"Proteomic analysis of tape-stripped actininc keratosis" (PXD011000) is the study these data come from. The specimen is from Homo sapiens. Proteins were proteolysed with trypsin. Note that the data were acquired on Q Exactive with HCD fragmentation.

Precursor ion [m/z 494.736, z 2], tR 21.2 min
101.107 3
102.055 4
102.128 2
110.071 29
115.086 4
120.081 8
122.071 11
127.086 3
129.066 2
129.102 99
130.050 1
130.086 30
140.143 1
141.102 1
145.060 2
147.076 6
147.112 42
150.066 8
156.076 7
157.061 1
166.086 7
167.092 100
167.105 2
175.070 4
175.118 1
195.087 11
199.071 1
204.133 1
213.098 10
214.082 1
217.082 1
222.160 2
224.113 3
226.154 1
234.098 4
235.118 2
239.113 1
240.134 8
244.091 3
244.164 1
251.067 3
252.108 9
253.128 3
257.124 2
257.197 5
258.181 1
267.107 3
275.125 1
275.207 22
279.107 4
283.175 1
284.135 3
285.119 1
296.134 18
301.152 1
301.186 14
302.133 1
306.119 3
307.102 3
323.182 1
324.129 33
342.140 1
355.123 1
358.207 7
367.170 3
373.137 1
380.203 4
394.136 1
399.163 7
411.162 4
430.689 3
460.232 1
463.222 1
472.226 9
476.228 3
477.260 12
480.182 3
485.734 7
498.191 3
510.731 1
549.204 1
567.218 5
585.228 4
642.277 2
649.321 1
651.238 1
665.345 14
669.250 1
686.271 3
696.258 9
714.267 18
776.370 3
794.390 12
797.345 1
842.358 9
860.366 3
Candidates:
1) [+57.0215]-HESSSEKK - 0.60
2) H[+57.0215]ESSSEKK - 0.30
The site of the modification is ambiguous.
Protein: Filaggrin (FLG, P20930)
Marked peaks, assuming the first:
101.107: K immonium
102.055: E immonium
110.071: H immonium
129.102: y1-H2O
130.086: y1-NH3
147.076: int(SS-CO)
147.112: y1
157.061: int(SS-H2O)
167.092: a1
175.070: int(SS)
195.087: b1
199.071: int(ES-H2O)
217.082: int(ES)
257.197: y2-H2O
258.181: y2-NH3
275.207: y2
296.134: a2
306.119: b2-H2O
324.129: b2
411.162: b3
480.182: b4-H2O
485.734: precursor-H2O++
498.191: b4
567.218: b5-H2O
585.228: b5
665.345: y6
686.271: a6
696.258: b6-H2O
714.267: b6
776.370: y7-H2O
794.390: y7
842.358: b7